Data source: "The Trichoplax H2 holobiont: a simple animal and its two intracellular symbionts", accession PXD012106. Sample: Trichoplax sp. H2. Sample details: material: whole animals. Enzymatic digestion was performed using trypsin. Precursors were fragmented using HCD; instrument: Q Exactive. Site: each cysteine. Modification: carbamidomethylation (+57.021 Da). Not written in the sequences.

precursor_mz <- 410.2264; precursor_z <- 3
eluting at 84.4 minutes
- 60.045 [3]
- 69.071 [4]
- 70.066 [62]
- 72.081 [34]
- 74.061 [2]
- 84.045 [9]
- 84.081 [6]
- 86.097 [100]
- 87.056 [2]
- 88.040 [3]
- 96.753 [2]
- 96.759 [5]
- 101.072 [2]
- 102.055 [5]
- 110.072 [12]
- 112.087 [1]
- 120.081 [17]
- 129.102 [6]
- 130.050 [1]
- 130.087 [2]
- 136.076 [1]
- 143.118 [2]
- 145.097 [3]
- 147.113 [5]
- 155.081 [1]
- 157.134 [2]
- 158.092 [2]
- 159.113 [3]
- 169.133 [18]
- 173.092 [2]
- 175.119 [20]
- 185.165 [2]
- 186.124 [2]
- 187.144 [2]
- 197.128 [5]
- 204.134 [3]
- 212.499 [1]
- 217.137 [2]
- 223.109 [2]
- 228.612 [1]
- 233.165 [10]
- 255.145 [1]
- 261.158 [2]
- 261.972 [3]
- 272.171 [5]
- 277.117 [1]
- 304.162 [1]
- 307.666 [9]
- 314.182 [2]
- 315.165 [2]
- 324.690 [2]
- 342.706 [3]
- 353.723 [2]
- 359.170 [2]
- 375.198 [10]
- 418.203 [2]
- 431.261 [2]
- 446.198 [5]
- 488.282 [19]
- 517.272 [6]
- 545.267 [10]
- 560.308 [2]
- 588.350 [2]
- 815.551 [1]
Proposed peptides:
1. SRDSVPVLAER (very strong, 99%)
Modifications: none; Formula: C51H89N17O18; Theoretical neutral mass: 1227.6571 Da; Share of listed intensity explained: 70%; Cleavages seen: 7 of 10; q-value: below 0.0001; Source protein: S-(hydroxymethyl)glutathione dehydrogenase (TRIADDRAFT_55892, B3RW57); Position in protein: 327-337; Measured neutral mass: 1227.657 Da
Annotation: 175.119 -> y1 +R, 304.162 -> y2 +E, 375.198 -> y3 +A, 488.282 -> y4 +L, 342.706 -> y6^2 +PV, 359.170 -> b3 +SRD, 446.198 -> b4 +S, 545.267 -> b5 +V, 158.092 -> y1-NH3, 60.045 -> a1, 418.203 -> a4, 517.272 -> a5, 169.133 -> internal VP-CO, 197.128 -> internal VP, 70.066 -> immonium P, 72.081 -> immonium V, 84.045 -> immonium E-H2O, 86.097 -> immonium L/I, 88.040 -> immonium D, 102.055 -> immonium E, 112.087 -> immonium R-NH3